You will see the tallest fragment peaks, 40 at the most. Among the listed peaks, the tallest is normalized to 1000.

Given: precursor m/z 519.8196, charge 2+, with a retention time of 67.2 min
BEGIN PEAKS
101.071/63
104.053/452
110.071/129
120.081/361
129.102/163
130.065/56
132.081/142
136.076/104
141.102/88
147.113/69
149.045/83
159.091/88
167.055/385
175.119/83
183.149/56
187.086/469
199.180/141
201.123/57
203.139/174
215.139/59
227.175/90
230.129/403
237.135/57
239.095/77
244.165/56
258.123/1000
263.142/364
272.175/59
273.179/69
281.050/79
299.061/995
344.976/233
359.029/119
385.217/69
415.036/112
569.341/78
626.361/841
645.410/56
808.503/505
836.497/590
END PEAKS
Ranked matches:
1. RLDLAGPLLA	medium, 70%
Measured neutral mass: 1037.625 Da
Fragment ions:
mz,ion
203.139,y2
385.217,b3
569.341,b5
626.361,b6
836.497,b8
808.503,a8

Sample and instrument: Organism: Drosophila melanogaster. Proteins were subjected to digestion with trypsin. These are HCD spectra acquired on Q Exactive.